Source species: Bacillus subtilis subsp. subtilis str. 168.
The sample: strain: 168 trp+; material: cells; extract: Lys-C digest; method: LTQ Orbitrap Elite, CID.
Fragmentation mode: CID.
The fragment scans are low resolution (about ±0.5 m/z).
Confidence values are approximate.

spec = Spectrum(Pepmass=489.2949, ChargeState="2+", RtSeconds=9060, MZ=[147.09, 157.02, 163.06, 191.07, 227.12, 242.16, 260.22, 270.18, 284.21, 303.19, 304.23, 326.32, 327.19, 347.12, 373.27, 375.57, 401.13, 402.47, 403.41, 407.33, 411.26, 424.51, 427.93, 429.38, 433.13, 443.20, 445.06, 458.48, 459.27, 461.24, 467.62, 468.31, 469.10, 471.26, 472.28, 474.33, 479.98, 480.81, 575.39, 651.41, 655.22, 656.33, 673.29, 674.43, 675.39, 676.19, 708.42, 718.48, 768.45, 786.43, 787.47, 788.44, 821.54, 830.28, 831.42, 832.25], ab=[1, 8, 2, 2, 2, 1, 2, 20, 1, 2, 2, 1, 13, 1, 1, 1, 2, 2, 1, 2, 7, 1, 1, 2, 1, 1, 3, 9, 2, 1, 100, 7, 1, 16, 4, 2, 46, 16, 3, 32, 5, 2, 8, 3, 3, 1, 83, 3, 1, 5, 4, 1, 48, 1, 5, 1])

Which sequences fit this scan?
* (+43.01)-LLGPFFLK 90%

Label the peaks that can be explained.
- 157.02: b1
- 260.22: y2
- 270.18: b2
- 327.19: b3
- 407.33: y3
- 411.26: y7²⁺
- 479.98: p-H2O²⁺
- 651.41: y5
- 708.42: y6
- 718.48: b6
- 821.54: y7
- 831.42: b7
- 832.25: b7 isotope

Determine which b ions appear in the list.
b1, b2, b3, b6 and b7.

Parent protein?
Type II restriction enzyme BsuMI component YdiS (ydiS, O34885), residues 273 to 280.

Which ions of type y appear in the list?
y2, y3, y5, y6 and y7.